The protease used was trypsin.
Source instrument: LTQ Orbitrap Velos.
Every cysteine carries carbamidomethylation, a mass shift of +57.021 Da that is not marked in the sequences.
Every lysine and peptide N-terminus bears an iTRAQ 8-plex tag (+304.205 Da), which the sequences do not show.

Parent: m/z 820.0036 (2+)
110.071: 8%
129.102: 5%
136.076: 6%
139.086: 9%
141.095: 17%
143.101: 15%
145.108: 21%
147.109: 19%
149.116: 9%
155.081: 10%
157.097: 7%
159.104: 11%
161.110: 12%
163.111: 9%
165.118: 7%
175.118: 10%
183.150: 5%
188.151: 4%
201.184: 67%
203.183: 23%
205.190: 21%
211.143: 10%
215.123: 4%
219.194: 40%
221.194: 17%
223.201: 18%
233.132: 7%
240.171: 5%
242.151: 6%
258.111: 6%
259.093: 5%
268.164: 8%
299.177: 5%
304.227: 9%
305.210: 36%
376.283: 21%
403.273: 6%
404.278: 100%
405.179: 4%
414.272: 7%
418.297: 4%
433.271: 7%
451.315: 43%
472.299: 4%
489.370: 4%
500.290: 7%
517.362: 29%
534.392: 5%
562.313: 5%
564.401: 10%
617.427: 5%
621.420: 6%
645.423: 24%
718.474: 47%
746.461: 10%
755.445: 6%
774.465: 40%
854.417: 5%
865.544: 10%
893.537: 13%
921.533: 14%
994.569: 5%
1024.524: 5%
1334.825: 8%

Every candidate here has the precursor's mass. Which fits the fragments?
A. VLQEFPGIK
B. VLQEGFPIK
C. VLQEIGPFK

Option A: VLQEFPGIK. Count of matched b and y ions: 12 for A, 9 for B and 8 for C.

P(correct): 0.99
Peak labels:
451.315  y1
564.401  y2
621.420  y3
718.474  y4
865.544  y5
433.271  y5++
994.569  y6
404.278  b1
517.362  b2
645.423  b3
774.465  b4
921.533  b5
376.283  a1
489.370  a2
617.427  a3
893.537  a5
268.164  internal-PGI
305.210  tag ion